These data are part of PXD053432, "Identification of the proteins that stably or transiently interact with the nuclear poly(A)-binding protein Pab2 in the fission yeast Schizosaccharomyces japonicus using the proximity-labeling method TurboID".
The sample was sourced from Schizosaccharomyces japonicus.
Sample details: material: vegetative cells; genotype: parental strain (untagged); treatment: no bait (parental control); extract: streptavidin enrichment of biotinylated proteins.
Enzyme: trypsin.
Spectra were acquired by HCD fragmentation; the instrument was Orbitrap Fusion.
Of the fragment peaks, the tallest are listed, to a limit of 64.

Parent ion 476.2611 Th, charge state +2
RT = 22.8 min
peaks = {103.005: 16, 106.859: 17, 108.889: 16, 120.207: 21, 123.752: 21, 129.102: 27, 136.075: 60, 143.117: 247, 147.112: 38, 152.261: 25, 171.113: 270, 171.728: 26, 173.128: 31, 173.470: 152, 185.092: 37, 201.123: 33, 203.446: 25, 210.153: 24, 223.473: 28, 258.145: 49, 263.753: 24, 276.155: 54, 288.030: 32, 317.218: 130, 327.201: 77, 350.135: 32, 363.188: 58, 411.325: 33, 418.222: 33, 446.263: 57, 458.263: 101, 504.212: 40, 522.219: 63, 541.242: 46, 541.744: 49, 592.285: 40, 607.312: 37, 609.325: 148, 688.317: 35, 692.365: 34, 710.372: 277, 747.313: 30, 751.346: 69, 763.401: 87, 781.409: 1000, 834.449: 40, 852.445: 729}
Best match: VAATYEGIK
Chance of being right: 0.99
Intensity explained: 69%; Bond coverage: 7 of 8; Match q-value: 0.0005; Protein match: Transaldolase (tal1, B6K6D4); Location: 134-142; Precursor neutral mass: 950.508 Da; Stretches of unproven order: G7-I8
Assigned peaks: 781.409 (y7), 852.445 (y8), 710.372 (y6), 171.113 (b2), 143.117 (a2), 609.325 (y5), 317.218 (y3), 763.401 (y7-H2O), 136.075 (Imm-Y), 446.263 (y4), 147.112 (y1), 692.365 (y6-H2O), 350.135 (YEG internal), 129.102 (y1-H2O)